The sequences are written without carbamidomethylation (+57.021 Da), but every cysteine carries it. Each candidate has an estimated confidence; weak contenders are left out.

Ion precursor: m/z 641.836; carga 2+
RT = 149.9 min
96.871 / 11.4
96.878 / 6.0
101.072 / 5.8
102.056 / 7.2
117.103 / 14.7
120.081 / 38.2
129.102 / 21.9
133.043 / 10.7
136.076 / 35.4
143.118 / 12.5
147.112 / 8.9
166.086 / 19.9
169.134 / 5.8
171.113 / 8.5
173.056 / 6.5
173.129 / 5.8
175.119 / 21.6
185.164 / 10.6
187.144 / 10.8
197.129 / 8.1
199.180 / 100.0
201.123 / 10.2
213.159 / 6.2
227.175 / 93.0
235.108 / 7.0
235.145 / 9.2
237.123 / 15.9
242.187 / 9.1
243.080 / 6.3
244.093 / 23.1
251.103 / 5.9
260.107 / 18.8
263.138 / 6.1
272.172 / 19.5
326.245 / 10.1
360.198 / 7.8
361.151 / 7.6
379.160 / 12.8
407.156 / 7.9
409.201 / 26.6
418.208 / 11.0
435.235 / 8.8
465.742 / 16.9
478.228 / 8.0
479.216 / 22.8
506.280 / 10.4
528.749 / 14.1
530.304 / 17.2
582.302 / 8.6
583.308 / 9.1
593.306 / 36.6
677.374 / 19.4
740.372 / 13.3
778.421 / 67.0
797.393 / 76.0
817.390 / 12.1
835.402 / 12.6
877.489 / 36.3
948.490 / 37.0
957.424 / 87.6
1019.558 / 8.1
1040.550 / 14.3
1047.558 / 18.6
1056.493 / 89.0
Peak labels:
175.119 y1
272.172 y2
435.235 y3
593.306 y5
740.372 y6
797.393 y7
957.424 y8
479.216 y8++
1056.493 y9
528.749 y9++
227.175 b2
326.245 b3
418.208 y3-NH3
199.180 a2
185.164 int. IV-CO
213.159 int. IV
235.108 int. FS
260.107 int. VC
120.081 Imm-F
133.043 Imm-C(cam)
136.076 Imm-Y
Proposed peptide: LIVCGFSAYPR 0.99
PTMs: only the fixed ones
Formula: C59H91N15O15S
Backbone bonds with an ion: 8 of 10
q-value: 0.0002
Measured neutral mass: 1281.657 Da
Stretches of unproven order: S7-A8

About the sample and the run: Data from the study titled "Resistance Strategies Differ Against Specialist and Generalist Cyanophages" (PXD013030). Conditions of this sample: organism: Synechococcus; treatment: cyanophage infection. The peptides come from proteins digested with trypsin. The spectra come from Q Exactive, and fragmentation was by HCD.